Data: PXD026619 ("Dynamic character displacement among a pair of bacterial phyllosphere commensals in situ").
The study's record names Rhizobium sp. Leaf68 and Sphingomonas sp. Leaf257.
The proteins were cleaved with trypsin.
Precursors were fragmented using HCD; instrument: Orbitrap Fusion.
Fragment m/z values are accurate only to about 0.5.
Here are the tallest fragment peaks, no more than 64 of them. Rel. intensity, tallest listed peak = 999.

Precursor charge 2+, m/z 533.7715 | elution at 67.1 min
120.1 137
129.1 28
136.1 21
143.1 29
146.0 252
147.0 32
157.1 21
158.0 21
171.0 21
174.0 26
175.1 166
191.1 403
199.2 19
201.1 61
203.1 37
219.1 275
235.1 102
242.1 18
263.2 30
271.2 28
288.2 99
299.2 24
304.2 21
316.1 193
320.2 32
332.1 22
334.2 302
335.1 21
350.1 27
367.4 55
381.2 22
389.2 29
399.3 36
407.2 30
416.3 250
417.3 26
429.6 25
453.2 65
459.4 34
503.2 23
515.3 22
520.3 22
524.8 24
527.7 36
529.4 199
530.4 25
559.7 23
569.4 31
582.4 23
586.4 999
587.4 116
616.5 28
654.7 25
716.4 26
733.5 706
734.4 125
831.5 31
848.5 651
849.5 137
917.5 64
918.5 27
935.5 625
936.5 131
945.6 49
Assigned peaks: y1 +R at 175.1 | y2 +L at 288.2 | y3 +Q at 416.3 | y4 +L at 529.4 | y5 +G at 586.4 | y6 +F at 733.5 | y7 +D at 848.5 | y8 +S at 935.5 | b2 +MS at 219.1 | b3 +D at 334.2 | y1-H2O at 157.1 | y1-NH3 at 158.0 | y2-NH3 at 271.2 | y3-NH3 at 399.3 | y5-NH3 at 569.4 | y6-NH3 at 716.4 | y7-NH3 at 831.5 | y8-H2O at 917.5 | b2-H2O at 201.1 | b3-H2O at 316.1 | a2 at 191.1 | a4 at 453.2 | precursor-H2O 2+ at 524.8 | imm(F) at 120.1 | y3 13C at 417.3 | y4 13C at 530.4 | y5 13C at 587.4 | y6 13C at 734.4 | y7 13C at 849.5 | y8 13C at 936.5
Potential peptides:
  MSDFGLQLR (prob. 50%)
  MSDFGIQLR (prob. 50%)